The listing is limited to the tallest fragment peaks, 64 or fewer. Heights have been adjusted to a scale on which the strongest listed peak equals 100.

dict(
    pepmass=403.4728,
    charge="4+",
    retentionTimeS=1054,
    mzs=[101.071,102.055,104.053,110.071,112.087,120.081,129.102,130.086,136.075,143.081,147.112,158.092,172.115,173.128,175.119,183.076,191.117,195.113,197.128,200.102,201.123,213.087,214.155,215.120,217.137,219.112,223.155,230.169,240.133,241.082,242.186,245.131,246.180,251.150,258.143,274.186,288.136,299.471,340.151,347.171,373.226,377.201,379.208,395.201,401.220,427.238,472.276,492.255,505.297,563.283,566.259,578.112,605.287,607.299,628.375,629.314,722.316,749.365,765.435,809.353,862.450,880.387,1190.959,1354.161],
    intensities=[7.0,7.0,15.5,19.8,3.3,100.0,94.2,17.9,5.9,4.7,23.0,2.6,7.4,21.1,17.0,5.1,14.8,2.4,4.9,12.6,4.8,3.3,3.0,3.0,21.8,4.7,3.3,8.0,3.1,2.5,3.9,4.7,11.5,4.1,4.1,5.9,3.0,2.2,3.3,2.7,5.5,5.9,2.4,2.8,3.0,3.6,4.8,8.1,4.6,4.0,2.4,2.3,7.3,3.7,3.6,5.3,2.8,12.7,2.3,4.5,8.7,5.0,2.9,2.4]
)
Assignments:
immonium E: 102.055
immonium M: 104.053
immonium H: 110.071
immonium R-NH3: 112.087
y1-H2O: 129.102
y1-NH3: 130.086
y1: 147.112
b2: 242.186
y2: 246.180
b3: 373.226
y4: 472.276
b9²⁺: 492.255
y10²⁺: 563.283
y5: 628.375
y6: 765.435
Rank 1: IKMIASDSHRPEVK (0.99)
Calculated monoisotopic mass: 1609.8610 Da | Precursor error: +0.7 ppm | Explained intensity: 37% | Observed mass: 1609.862 Da | Residues the ladder does not order: I1-K2, A5-S8, P11-E12

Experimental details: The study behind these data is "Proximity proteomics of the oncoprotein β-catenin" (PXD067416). The material is from Homo sapiens. Sample details: strain: HEK293T; material: cells, streptavidin pull-down of biotinylated proteins; treatment: biotin; dose: 500 µM biotin; time: 3 h biotin labelling; medium: DMEM with 10% fetal bovine serum. The proteins had been digested by trypsin. How were the spectra acquired? On LTQ Orbitrap Velos, using HCD.